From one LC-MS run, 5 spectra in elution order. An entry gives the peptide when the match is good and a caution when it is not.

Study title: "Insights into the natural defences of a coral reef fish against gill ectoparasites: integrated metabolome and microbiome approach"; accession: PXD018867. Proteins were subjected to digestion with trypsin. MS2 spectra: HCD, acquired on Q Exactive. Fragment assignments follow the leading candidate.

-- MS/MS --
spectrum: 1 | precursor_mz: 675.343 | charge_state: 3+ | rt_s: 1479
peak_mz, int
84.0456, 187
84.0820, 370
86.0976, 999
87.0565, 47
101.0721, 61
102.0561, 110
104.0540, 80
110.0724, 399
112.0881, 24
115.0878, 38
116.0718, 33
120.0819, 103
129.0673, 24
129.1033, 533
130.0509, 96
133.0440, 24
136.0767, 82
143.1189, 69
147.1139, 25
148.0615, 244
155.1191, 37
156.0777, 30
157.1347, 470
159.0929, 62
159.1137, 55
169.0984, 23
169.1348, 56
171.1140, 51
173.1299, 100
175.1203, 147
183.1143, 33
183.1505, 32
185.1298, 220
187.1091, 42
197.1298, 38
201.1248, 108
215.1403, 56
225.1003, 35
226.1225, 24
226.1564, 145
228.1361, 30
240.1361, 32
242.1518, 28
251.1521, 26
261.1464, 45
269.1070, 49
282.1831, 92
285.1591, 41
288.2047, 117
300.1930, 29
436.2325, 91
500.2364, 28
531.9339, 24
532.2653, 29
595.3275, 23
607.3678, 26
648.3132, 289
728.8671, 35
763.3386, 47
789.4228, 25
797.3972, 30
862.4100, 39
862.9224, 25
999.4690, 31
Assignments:
- 175.12: y1 +R
- 436.23: y3 +NF
- 648.31: y5 +PD
- 763.34: y6 +D
- 862.41: y7 +V
- 999.47: y8 +H
- 500.24: y8^2+
- 728.87: y12^2+
- 797.40: y13^2+ +H
- 862.92: y14^2+ +M
- 201.12: b2 +LS
- 300.19: b3 +V
- 183.11: b2-H2O
- 282.18: b3-H2O
- 173.13: a2
- 159.11: internal-SV-CO
- 169.10: internal-SV-H2O
- 187.11: internal-SV
- 225.10: internal-HS
- 251.15: internal-LH
- 269.11: internal-MH
- 84.05: Imm-E-H2O
- 84.08: Imm-K-NH3
- 86.10: Imm-L/I
- 87.06: Imm-N
- 102.06: Imm-E
- 104.05: Imm-M
- 110.07: Imm-H
- 112.09: Imm-R-NH3
- 120.08: Imm-F
Matches:
- LSVMHSEKLHVDPDNFR [very high]
Molecular formula: C88H138N26O27S; Theoretical neutral mass: 2022.9945 Da; Share of listed intensity explained: 56%; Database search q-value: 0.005

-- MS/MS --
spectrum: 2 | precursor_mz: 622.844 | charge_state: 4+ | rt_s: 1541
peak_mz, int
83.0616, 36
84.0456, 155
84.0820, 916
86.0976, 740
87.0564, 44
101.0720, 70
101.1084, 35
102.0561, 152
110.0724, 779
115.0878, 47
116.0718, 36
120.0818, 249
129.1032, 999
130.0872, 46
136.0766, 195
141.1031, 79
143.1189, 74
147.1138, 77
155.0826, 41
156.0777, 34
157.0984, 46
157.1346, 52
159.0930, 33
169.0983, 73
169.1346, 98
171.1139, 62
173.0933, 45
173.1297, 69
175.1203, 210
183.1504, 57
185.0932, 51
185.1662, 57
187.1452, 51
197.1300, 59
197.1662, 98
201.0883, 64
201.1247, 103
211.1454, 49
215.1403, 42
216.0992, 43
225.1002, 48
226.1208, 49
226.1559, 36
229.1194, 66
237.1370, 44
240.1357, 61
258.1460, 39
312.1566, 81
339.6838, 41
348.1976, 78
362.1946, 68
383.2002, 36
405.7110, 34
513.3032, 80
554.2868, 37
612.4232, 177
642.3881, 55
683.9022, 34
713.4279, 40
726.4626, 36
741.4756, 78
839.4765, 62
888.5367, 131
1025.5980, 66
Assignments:
- 175.12: y1 +R
- 612.42: y5
- 888.54: y7 +FE
- 1025.60: y8 +H
- 513.30: y8^2+
- 683.90: y11^2+ +LEV
- 839.48: y14^2+ +PVD
- 362.19: b6^2+
- 405.71: b7^2+ +S
- 101.11: a1
- 312.16: internal-PVD
- 554.29: internal-PVDLE
- 84.05: Imm-E-H2O
- 84.08: Imm-K-NH3
- 86.10: Imm-L/I
- 101.07: Imm-Q
- 102.06: Imm-E
- 110.07: Imm-H
- 120.08: Imm-F
Matches:
- KISQEHSPVDLEVHFEPLVKR picked at isotope +1 [high]
Molecular formula: C112H179N31O33; Theoretical neutral mass: 2486.3282 Da; Share of listed intensity explained: 53%

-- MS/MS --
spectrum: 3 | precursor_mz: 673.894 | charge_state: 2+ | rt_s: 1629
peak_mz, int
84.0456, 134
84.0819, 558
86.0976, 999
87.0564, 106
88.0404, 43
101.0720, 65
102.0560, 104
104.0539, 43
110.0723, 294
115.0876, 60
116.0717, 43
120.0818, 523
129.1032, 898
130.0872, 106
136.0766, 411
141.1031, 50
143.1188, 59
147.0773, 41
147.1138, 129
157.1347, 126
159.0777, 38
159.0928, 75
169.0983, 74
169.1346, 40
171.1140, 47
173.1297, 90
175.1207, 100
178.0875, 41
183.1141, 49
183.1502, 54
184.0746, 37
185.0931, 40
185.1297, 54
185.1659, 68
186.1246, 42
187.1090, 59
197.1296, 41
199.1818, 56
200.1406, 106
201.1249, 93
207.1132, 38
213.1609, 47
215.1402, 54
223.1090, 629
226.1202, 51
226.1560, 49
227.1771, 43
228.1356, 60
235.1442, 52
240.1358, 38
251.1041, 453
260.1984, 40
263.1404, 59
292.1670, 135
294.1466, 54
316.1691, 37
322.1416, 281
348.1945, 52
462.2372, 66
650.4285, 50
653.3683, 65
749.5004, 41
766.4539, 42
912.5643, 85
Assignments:
- 147.11: y1 +K
- 260.20: y2 +L
- 650.43: y5 +YKV
- 749.50: y6 +V
- 912.56: y7 +Y
- 251.10: b2 +SY
- 322.14: b3 +A
- 129.10: y1-H2O
- 130.09: y1-NH3
- 223.11: a2
- 294.15: a3
- 348.19: internal-YAI
- 84.08: Imm-K-NH3
- 86.10: Imm-L/I
- 136.08: Imm-Y
Matches:
- SYAIYVYKVLK [very high]
Molecular formula: C67H103N13O16; Theoretical neutral mass: 1345.7646 Da; Share of listed intensity explained: 56%; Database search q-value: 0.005

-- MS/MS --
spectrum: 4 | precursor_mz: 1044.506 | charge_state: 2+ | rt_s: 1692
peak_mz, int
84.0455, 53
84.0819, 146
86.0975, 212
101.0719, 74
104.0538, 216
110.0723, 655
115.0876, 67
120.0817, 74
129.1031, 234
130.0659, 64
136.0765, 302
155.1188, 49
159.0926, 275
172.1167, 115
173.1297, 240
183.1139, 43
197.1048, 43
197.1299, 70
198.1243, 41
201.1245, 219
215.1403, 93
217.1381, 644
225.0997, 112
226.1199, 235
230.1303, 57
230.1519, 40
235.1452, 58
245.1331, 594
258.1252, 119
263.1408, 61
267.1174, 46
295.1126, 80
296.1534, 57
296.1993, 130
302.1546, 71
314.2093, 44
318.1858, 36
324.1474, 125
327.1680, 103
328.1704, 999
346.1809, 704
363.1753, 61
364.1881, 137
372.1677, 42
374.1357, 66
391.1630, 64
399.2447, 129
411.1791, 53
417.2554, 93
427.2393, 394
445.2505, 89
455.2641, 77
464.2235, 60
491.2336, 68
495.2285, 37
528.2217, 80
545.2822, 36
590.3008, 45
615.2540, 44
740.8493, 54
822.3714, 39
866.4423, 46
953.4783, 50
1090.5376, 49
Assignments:
- 391.16: y3 +WAD
- 528.22: y4 +H
- 615.25: y5 +S
- 740.85: y12^2+
- 245.13: b2 +ML
- 346.18: b3 +T
- 445.25: b4 +V
- 328.17: b3-H2O
- 427.24: b4-H2O
- 590.30: b5-H2O
- 217.14: a2
- 318.19: a3
- 417.26: a4
- 173.13: internal-TV-CO
- 183.11: internal-TV-H2O
- 197.10: internal-SH-CO
- 197.13: internal-LT-H2O
- 198.12: internal-PQ-CO
- 201.12: internal-TV
- 215.14: internal-LT
- 225.10: internal-SH
- 226.12: internal-PQ
- 230.13: internal-WA-CO
- 230.15: internal-TK
- 235.15: internal-VY-CO
- 258.13: internal-WA
- 263.14: internal-VY
- 296.15: internal-HW-CO
- 296.20: internal-LTV-H2O
- 314.21: internal-LTV
- 324.15: internal-HW
- 327.17: internal-PQT
- 364.19: internal-TVY
- 372.17: internal-FSH
- 411.18: internal-SHW
- 455.26: internal-PQTK
- 84.05: Imm-Q-NH3
- 84.08: Imm-K-NH3
- 86.10: Imm-L/I
- 101.07: Imm-Q
- 104.05: Imm-M
- 110.07: Imm-H
- 120.08: Imm-F
- 136.08: Imm-Y
- 159.09: Imm-W
Matches:
- MLTVYPQTKTYFSHWAD [moderate]

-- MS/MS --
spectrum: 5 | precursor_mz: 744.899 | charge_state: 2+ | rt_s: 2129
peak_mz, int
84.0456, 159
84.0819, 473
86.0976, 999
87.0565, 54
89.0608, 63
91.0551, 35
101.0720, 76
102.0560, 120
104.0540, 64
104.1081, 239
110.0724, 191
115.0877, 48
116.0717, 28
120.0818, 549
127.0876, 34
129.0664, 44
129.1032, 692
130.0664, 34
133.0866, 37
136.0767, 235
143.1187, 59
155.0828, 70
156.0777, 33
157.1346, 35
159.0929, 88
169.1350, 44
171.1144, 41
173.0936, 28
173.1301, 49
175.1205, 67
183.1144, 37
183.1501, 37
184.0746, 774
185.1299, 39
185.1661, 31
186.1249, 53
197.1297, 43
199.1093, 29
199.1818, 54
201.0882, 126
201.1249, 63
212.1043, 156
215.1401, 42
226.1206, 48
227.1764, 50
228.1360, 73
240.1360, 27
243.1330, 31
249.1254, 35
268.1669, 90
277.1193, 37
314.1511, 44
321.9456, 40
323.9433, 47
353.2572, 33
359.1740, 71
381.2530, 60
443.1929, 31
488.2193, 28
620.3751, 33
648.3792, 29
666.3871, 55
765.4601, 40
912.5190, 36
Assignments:
- 155.08: b2 +PG
- 268.17: b3 +I
- 381.25: b4 +L
- 666.39: b7 +LGD
- 765.46: b8 +V
- 912.52: b9 +F
- 201.09: y2-H2O
- 648.38: b7-H2O
- 127.09: a2
- 353.26: a4
- 359.17: internal-FPN
- 488.22: internal-PNFE
- 84.05: Imm-E-H2O
- 86.10: Imm-L/I
- 87.06: Imm-N
- 102.06: Imm-E
- 120.08: Imm-F
Matches:
- PGILLGDVFPNFEA [low]